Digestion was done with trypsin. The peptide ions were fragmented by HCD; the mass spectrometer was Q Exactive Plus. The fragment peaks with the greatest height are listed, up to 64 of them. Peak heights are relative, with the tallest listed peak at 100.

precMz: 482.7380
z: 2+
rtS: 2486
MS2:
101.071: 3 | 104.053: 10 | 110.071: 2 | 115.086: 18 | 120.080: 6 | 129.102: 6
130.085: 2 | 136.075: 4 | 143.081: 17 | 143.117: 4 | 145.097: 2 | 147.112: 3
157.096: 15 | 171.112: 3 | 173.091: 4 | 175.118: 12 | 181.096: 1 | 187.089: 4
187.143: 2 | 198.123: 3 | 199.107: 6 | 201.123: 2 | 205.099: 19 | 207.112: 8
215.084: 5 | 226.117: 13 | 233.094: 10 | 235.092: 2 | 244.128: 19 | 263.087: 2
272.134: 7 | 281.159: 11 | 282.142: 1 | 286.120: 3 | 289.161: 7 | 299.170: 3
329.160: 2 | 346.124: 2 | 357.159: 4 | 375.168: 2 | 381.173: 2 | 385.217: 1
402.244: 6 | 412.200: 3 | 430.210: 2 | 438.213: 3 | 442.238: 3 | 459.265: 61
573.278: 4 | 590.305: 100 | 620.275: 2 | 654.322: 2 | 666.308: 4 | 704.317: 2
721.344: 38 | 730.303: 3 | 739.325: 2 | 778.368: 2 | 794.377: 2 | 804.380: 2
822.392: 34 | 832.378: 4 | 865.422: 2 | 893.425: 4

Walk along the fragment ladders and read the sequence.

Charge 2+ and m/z 482.7380 put the neutral mass of the precursor at 963.461 Da.

y ions, from the C-terminus, starting at water plus a proton (19.018):
y1 175.118: +156.100 = R
y2 289.161: +114.043 = N
y3 402.244: +113.083 = L/I
y4 459.265: +57.021 = G
y5 590.305: +131.040 = M
y6 721.344: +131.039 = M
y7 822.392: +101.048 = T
y8 893.425: +71.033 = A
From: last y ion; to: whole peptide (MH+); difference: 71.04 = A

b ladder (N-terminus first), start = proton (1.007):
b2 143.081: +142.074 = possibly A + A
b3 244.128: +101.047 = T
b4 375.168: +131.040 = M

It matches AATMMGINR, which is 963.463 Da by calculation. Note that the steps do not separate L from I.

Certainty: secure, 99%
Peak identities: immonium M at 104.053, a2 at 115.086, b2 at 143.081, int GI-CO at 143.117, int AT-CO at 145.097, int GI at 171.112, int AT at 173.091, y1 at 175.118, int TM-CO at 205.099, int TM-H2O at 215.084, b3-H2O at 226.117, int TM at 233.094, int MM-CO at 235.092, b3 at 244.128, int MM at 263.087, y2-NH3 at 272.134, y2 at 289.161, b4-H2O at 357.159, b4 at 375.168, y3-NH3 at 385.217, y3 at 402.244, y8-H2O^2 at 438.213, y4-NH3 at 442.238, y4 at 459.265, y5-NH3 at 573.278, y5 at 590.305, y6-NH3 at 704.317, y6 at 721.344, y7-H2O at 804.380, y7 at 822.392, y8 at 893.425